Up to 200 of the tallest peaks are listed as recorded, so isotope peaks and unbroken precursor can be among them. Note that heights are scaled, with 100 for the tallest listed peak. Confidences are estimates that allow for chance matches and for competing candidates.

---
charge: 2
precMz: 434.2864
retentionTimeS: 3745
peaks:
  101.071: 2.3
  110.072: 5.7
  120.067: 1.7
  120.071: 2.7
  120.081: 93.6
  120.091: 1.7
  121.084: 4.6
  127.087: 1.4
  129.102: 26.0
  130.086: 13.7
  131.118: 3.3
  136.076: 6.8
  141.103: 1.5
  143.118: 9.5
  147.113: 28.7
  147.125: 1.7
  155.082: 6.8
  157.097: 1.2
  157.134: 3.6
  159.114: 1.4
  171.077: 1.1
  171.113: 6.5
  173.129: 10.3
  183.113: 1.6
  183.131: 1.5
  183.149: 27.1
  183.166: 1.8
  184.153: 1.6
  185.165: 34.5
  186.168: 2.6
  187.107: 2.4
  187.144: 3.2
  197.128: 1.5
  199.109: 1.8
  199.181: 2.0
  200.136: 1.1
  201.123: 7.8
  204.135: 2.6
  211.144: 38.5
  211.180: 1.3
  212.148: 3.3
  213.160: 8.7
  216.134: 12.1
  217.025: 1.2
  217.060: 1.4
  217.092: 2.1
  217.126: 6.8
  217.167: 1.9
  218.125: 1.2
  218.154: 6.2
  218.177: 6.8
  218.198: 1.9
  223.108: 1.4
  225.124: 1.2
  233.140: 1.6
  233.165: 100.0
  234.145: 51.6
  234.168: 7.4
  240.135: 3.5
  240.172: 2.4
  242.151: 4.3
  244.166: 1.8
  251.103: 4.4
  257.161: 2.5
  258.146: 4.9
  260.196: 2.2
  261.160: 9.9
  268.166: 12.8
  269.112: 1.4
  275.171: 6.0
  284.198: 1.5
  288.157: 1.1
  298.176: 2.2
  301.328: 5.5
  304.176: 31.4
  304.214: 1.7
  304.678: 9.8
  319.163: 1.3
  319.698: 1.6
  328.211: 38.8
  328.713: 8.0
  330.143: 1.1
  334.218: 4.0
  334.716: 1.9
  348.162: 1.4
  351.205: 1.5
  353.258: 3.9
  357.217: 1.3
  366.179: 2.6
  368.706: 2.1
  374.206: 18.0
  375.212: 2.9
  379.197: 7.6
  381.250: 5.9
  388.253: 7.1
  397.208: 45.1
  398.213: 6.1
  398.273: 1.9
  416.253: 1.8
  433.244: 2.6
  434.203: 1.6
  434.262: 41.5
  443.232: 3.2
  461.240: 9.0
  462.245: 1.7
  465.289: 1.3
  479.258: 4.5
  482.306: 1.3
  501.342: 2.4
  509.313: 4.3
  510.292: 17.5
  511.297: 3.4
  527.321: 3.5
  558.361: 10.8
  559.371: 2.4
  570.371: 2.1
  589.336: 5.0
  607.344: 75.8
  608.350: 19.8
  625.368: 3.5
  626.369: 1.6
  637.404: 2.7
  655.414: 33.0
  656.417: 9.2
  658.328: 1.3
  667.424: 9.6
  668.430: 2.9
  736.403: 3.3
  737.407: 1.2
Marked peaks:
147.113 y1 +K
275.171 y2 +Q
388.253 y3 +L
501.342 y4 +I
558.361 y5 +G
655.414 y6 +P
328.211 y6++
213.160 b2 +VL
129.102 y1-H2O
130.086 y1-NH3
257.161 y2-H2O
258.146 y2-NH3
319.698 y6-NH3++
185.165 a2
101.071 imm(Q)
186.168 a2 iso1
328.713 y6++ iso1
656.417 y6 iso1
Likeliest peptide: VLPGILQK (99%)
Modified residues: none
Formula: C41H74N10O10
Matched intensity: 21%
Backbone bonds with an ion: 6 of 7
Species: Mus musculus
Precursor neutral mass: 866.558 Da
Order taken from the database: V1-L2

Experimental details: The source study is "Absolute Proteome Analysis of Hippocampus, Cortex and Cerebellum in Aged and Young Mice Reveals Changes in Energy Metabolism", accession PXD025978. organism=Mus musculus. Recorded for this sample: strain: C57BL/10J; extract: SDS lysate, MED FASP LysC and trypsin digest. Proteins were digested with trypsin. These are HCD spectra acquired on Q Exactive HF.